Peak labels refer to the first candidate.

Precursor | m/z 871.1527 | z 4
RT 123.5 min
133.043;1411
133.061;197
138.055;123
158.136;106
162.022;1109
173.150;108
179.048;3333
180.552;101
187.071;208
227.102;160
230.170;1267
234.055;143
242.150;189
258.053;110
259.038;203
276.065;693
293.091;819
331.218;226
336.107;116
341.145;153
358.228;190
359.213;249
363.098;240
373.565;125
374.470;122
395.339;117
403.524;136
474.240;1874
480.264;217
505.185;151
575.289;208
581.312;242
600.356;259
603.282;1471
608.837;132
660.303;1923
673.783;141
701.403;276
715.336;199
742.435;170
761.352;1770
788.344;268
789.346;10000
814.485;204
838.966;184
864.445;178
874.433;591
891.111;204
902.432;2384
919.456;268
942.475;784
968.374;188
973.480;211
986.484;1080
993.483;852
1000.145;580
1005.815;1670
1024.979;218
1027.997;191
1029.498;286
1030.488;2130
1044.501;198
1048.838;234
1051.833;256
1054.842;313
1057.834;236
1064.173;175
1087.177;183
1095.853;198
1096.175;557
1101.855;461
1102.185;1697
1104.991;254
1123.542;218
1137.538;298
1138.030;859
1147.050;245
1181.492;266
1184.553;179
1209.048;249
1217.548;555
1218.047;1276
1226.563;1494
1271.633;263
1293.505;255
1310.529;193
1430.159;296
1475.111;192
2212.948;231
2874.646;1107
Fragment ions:
| m/z | ion |
|---|---|
| 133.043 | immonium C(cam) |
| 179.048 | y1 |
| 187.071 | internal EG |
| 227.102 | internal PE |
| 230.170 | cleaved tag |
| 242.150 | internal IQ |
| 276.065 | y2-NH3 |
| 293.091 | y2 |
| 331.218 | a1 |
| 341.145 | internal PEN |
| 359.213 | b1 |
| 363.098 | y3-NH3 |
| 474.240 | b2 |
| 575.289 | a3 |
| 603.282 | b3 |
| 660.303 | b4 |
| 761.352 | a5 |
| 789.346 | b5 |
| 864.445 | b11^2 |
| 874.433 | a6 |
| 902.432 | b6 |
| 942.475 | internal PENK(+229.16)ED |
| 968.374 | y8 |
| 986.484 | b13^2 |
| 1005.815 | b22^3 |
| 1030.488 | b7 |
| 1101.855 | b25^3 |
| 1102.185 | b25^3 M+1 |
| 1104.991 | y17-NH3^2 |
| 1181.492 | y10 |
| 1217.548 | y19-H2O^2 |
| 1218.047 | y19-NH3^2 |
| 1226.563 | y19^2 |
| 1293.505 | y11-NH3 |
| 1310.529 | y11 |
Peptide call: (+229.16)-EDEGEIQPENK(+229.16)EDSIENVRETDSSNC(+57.02) (99%)
Molecular formula: C134[13C]8H227N37[15N]2O60S
Calculated monoisotopic mass: 3480.5840 Da
Backbone bonds with an ion: 15 of 25
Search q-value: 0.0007
Protein match: Shootin-1 (SHTN1, A0MZ66)
Taxon: Homo sapiens
Precursor neutral mass: 3480.582 Da
Residues the ladder does not order: P8-K11, E12-D13, S14-I15, N17-V18, R19-D22

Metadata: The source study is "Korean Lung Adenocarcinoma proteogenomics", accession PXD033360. Sample organism: Homo sapiens. The sample: material: lung tissue; clinical group: never-smoker lung adenocarcinoma without EGFR or ALK alteration; extract: tryptic peptides, high-pH reversed-phase fraction, global proteome; fraction: 13. Enzyme: trypsin. Spectra from Q Exactive, fragmentation method HCD.